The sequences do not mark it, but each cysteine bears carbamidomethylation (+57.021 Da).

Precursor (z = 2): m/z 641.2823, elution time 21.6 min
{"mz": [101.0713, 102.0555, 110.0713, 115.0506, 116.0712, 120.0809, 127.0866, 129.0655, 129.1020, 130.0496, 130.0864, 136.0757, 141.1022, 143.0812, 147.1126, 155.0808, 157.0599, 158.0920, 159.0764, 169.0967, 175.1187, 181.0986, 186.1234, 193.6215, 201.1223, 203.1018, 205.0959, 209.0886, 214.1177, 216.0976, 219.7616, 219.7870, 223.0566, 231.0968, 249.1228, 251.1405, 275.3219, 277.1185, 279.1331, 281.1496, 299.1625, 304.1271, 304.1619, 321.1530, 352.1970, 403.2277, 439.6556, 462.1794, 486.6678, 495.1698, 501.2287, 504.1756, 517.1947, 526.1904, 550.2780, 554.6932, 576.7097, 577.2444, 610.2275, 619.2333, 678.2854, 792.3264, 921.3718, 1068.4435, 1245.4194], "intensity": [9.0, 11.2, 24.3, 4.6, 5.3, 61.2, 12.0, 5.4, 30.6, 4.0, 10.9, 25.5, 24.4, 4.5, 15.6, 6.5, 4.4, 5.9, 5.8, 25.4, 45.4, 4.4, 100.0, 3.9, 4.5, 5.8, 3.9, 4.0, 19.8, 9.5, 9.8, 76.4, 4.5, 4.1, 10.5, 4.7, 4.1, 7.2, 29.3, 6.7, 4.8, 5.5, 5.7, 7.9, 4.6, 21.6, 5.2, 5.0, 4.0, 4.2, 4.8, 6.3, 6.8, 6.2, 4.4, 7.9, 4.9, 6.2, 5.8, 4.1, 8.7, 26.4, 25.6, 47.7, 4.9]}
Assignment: NVFENCDVER [99%]
Mods: only the fixed ones
Formula: C52H80N16O20S
Calculated mass: 1280.5456 Da
Precursor error: +3.5 ppm
Intensity explained: 46%
Cleavages seen: 7 of 9
Protein match: Uncharacterized protein (PF3D7_0726400, C0H4P4)
Residues: 1883-1892
Order taken from the database: N1-V2, C6-D7
Peak assignments: [(186.1234, "a2"), (120.0809, "immonium F"), (1068.4435, "y8"), (175.1187, "y1"), (792.3264, "y6"), (921.3718, "y7"), (403.2277, "y3"), (214.1177, "b2"), (102.0555, "immonium E"), (249.1228, "FE-CO internal"), (678.2854, "y5"), (277.1185, "FE internal"), (504.1756, "CDVE internal"), (158.0920, "y1-NH3"), (304.1619, "y2"), (501.2287, "y4-NH3")]

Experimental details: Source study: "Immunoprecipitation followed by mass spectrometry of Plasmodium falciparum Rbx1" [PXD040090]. The sample is from Plasmodium falciparum 3D7. Conditions of this sample: genotype: episomal PfRbx1-myc expression; treatment: Myc-Trap immunoprecipitation; extract: anti-Myc immunoprecipitate eluate. The protease here was trypsin. Fragmentation: HCD; instrument: Q Exactive HF.